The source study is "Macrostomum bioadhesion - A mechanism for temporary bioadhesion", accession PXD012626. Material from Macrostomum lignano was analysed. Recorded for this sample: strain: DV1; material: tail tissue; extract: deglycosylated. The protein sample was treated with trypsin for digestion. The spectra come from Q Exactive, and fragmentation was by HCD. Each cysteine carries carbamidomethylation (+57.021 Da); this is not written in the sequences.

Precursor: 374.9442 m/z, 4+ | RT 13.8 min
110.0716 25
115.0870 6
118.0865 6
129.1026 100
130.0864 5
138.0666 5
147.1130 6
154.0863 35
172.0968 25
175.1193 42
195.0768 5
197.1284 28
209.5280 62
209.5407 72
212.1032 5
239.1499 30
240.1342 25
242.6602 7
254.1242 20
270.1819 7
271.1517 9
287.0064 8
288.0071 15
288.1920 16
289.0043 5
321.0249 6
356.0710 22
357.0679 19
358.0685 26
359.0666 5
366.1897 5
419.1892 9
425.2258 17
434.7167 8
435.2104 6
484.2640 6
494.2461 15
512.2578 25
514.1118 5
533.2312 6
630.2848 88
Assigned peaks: y1 = 175.1193, y3 = 419.1892, y4 = 533.2312, y5 = 630.2848, b2 = 271.1517, b4 = 425.2258, b5 = 512.2578, y7-H2O²⁺ = 434.7167, y7-NH3²⁺ = 435.2104, b2-NH3 = 254.1242, b5-H2O = 494.2461, a5 = 484.2640
Top candidate: NRPGSVQKPNEDR (very high, 99%)
Modified residues: none
Elemental formula: C60H101N23O22
Precursor mass error: -1.0 ppm
Explained intensity: 30%
Bond coverage: 7 of 12
Neutral mass: 1495.748 Da
Residues whose order the peaks leave open: N1-R2, P3-G4, V6-K8, E11-D12